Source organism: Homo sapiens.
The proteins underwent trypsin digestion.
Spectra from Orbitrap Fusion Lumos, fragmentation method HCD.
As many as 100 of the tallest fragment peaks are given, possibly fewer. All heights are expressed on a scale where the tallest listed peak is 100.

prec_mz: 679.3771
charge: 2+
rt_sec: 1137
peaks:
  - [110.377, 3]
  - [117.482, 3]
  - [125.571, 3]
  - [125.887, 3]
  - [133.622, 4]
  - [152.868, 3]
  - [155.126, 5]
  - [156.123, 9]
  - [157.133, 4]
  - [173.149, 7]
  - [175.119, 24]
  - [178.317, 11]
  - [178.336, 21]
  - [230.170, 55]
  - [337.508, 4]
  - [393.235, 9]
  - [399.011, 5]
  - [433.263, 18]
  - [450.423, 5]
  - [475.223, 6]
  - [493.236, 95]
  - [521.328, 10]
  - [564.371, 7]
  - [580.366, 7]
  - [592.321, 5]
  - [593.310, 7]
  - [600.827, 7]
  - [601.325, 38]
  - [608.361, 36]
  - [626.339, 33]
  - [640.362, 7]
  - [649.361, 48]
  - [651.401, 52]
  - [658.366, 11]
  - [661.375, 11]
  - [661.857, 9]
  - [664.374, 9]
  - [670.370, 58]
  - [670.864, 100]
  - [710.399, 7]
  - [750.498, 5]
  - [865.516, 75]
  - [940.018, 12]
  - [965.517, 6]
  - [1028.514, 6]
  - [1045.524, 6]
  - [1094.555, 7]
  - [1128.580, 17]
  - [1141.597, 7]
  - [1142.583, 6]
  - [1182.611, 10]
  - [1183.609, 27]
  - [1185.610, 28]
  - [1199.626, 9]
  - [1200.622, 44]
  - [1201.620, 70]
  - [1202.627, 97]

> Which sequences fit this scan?
[TMT6plex]-YK[TMT6plex]DSSSGR
Match probability: 85%

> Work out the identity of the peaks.
175.119 is y1, 230.170 is whole tag, 393.235 is b1, 475.223 is y5-H2O, 493.236 is y5, 592.321 is b7^2, 670.370 is precursor-H2O^2, 670.864 is precursor-NH3^2, 865.516 is b3, 965.517 is y7

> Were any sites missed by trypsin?
n = 1; after K2.

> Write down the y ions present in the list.
y1, y5 and y7.